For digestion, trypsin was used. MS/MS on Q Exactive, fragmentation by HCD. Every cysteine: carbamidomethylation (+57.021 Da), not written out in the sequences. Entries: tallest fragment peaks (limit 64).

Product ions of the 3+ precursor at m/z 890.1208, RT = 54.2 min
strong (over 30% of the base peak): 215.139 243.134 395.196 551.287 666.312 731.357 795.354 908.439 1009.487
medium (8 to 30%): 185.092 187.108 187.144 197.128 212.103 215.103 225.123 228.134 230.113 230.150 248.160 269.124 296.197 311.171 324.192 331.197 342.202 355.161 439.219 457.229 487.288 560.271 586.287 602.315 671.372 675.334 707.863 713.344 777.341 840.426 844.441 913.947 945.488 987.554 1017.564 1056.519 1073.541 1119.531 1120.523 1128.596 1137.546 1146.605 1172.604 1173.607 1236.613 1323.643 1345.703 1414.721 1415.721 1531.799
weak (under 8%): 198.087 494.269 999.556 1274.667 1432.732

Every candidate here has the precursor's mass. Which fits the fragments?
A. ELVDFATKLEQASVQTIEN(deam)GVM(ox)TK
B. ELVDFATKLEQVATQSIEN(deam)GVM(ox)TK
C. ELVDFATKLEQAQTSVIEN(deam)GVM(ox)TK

A (ELVDFATKLEQASVQTIEN(deam)GVM(ox)TK).

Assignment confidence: 0.99
Ions assigned: 187.108 (internal SV) | 212.103 (internal QT-H2O) | 215.103 (internal VD) | 215.139 (a2) | 225.123 (b2-H2O) | 228.134 (internal VQ) | 230.113 (internal QT) | 230.150 (y2-H2O) | 243.134 (b2) | 248.160 (y2) | 324.192 (b3-H2O) | 331.197 (y3-CH4SO) | 342.202 (b3) | 395.196 (y3) | 439.219 (b4-H2O) | 457.229 (b4) | 487.288 (y5-CH4SO) | 494.269 (y4) | 551.287 (y5) | 560.271 (y10-H2O²⁺) | 586.287 (b5-H2O) | 602.315 (y6-CH4SO) | 666.312 (y6) | 675.334 (b6) | 707.863 (b13-H2O²⁺) | 731.357 (y7-CH4SO) | 777.341 (y7-H2O) | 795.354 (y7) | 844.441 (y8-CH4SO) | 908.439 (y8) | 945.488 (y9-CH4SO) | 999.556 (b9-H2O) | 1009.487 (y9) | 1017.564 (b9) | 1073.541 (y10-CH4SO) | 1119.531 (y10-H2O) | 1120.523 (y10-NH3) | 1128.596 (b10-H2O) | 1137.546 (y10) | 1146.605 (b10) | 1236.613 (y11) | 1274.667 (b11) | 1323.643 (y12) | 1345.703 (b12) | 1414.721 (b13-H2O) | 1415.721 (b13-H2O M+1) | 1432.732 (b13) | 1531.799 (b14)